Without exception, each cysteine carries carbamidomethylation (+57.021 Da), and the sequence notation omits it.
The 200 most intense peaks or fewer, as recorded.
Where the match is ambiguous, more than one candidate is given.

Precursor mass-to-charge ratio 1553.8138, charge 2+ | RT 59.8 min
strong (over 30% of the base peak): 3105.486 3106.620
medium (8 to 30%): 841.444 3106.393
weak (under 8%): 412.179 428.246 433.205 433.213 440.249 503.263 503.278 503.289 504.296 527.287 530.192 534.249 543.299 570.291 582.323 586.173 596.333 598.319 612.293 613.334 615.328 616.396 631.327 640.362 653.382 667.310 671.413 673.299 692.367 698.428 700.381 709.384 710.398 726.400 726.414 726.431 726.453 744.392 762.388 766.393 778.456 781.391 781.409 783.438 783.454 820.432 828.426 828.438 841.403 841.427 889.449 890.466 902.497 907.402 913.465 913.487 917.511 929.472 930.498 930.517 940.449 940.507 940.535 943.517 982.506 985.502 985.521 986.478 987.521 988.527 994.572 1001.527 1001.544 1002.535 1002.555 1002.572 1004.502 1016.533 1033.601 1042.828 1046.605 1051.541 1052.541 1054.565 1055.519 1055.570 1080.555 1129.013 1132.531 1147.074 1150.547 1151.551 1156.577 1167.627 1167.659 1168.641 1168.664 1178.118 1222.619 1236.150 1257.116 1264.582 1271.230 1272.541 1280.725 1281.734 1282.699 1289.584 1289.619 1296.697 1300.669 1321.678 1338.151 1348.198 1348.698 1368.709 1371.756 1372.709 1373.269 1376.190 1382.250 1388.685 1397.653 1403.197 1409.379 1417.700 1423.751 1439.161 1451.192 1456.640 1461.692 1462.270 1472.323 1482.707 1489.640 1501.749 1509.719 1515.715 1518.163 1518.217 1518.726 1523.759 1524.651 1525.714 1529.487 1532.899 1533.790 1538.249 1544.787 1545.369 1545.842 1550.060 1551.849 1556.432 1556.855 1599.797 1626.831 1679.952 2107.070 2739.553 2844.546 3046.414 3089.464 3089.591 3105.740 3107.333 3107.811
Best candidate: AIINSNLGFAPSNNGENIILNVPPLTEER 90%
Modifications: none | Elemental formula: C136H220N38O45 | Calculated monoisotopic mass: 3105.6095 Da | Error: +1.1 ppm | Explained intensity: 48% | Backbone bonds with an ion: 15 of 28 | Protein: Ribosome-recycling factor (frr, A0A3M7TGY0) | Protein positions: 83-111 | Observed mass: 3105.613 Da | Order not fixed by the main ion series: A1-N4, S5-N6, P11-E16, N17-I18, P24-L25, E27-R29
Annotated peaks:
- y3, 433.205
- y4, 534.249
- y6, 744.392
- y7, 841.444
- y8, 940.507
- y9, 1054.565
- y10, 1167.627
- y11, 1280.725
- y25++, 1348.198
- b6, 613.334
- b7, 726.414
- b8, 783.438
- b9, 930.498
- b10, 1001.544
- b16, 1599.797
- y20-NH3++, 1080.555
- b7-NH3, 709.384
- b9-NH3, 913.487
- prec-H2O++, 1544.787
- prec, 3106.620
- b10 isotope, 1002.555
- y9 isotope, 1055.570
- y25++ isotope, 1348.698

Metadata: Organism of origin: Chryseobacterium nematophagum. The sample: material: culture supernatant (secreted proteins); genotype: wild type; time: overnight culture; extract: TCA precipitation. The enzyme used for digestion was trypsin. Measurements were performed with timsTOF HT as the instrument.